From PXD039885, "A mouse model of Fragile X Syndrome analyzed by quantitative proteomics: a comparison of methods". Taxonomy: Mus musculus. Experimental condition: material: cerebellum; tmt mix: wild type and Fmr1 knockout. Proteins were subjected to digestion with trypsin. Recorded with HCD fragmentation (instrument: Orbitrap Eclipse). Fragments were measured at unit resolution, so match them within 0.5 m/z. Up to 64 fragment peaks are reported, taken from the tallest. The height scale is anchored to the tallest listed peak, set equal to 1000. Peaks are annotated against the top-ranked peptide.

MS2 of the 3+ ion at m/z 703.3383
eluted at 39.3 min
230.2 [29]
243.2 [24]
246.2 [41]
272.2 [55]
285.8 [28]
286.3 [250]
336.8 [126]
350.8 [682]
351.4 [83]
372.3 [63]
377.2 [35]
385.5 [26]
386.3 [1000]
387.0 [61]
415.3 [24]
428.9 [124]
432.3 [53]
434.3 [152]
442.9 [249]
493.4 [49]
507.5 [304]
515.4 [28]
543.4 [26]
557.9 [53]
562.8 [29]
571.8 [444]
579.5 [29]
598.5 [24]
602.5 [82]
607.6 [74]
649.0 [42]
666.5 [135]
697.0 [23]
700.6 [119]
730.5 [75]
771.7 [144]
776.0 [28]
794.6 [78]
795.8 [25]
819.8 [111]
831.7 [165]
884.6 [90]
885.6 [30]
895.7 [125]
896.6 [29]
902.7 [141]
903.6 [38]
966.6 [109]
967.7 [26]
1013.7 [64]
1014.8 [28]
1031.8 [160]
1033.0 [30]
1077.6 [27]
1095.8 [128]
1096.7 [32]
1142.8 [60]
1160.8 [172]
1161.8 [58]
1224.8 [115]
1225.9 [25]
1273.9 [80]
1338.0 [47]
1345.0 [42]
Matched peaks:
| m/z | ion |
|---|---|
| 386.3 | b4++ |
| 350.8 | b3++ |
| 571.8 | b7++ |
| 507.5 | b6++ |
| 286.3 | b2++ |
| 442.9 | b5++ |
| 771.7 | b4+ |
| 666.5 | y5+ |
| 1095.8 | y9+ |
| 895.7 | y7+ |
| 700.6 | b3+ |
| 1224.8 | y10+ |
| 966.6 | y8+ |
| 884.6 | b5+ |
| 794.6 | y6+ |
| 607.6 | b8++ |
| 1013.7 | b6+ |
| 1142.8 | b7+ |
| 1338.0 | y11+ |
| 649.0 | b9-H2O++ |
| 1096.7 | y9+ iso1 |
| 885.6 | b5+ iso1 |
| 579.5 | y4+ |
| 896.6 | y7+ iso1 |
| 1014.8 | b6+ iso1 |
| 1225.9 | y10+ iso1 |
Potential peptides: {"[TMTpro]-EHEALEEATQSM[Oxidation]WAR": "very strong"}
Mods: a TMTpro tag on the N-terminus and oxidation on M12; Error: -1.6 ppm; Explained intensity: 65%; Bond coverage: 10 of 14; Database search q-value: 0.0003; Protein: Nesprin-1 (Syne1, Q6ZWR6)